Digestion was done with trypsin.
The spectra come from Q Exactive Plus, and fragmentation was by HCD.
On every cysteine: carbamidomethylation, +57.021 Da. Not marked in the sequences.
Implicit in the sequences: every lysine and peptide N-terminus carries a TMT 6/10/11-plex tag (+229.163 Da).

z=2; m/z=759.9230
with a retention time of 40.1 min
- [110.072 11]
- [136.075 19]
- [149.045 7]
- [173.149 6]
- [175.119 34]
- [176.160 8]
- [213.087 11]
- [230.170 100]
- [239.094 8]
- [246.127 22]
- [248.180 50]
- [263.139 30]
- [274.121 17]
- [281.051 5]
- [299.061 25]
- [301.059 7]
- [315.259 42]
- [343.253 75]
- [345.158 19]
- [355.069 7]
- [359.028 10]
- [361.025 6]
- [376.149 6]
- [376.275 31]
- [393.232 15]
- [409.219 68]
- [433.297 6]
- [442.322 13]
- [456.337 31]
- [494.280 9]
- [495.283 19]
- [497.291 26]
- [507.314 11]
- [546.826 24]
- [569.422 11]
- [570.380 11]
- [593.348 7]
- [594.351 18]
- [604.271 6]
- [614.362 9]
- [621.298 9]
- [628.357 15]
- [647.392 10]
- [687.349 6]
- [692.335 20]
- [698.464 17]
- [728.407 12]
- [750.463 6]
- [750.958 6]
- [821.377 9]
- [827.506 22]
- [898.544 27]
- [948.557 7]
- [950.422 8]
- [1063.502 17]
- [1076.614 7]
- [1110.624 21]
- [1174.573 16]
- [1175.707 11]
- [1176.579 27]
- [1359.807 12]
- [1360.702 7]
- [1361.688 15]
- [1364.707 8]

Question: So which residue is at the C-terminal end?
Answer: Arginine [R].

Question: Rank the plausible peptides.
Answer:
1) IILEEAPDYAR, 99%

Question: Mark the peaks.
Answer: 175.119: y1 | 409.219: y3 | 621.298: y5 | 692.335: y6 | 821.377: y7 | 950.422: y8 | 1063.502: y9 | 1176.579: y10 | 343.253: b1 | 456.337: b2 | 569.422: b3 | 698.464: b4 | 827.506: b5 | 898.544: b6 | 1110.624: b8 | 604.271: y5-NH3 | 315.259: a1 | 376.149: int(PDY) | 136.075: Imm-Y | 230.170: whole tag

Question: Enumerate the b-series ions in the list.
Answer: b1, b2, b3, b4, b5, b6 and b8.

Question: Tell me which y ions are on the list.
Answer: y1, y3, y5, y6, y7, y8, y9 and y10.

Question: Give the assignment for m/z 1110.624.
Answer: For m/z 1110.624, the assignment is b8: the first 8 residues (IILEEAPD), charge 1+.

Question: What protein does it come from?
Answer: Bifunctional uridylyltransferase/uridylyl-removing enzyme (glnD, A0ABX6NGX4), residues 288 to 298.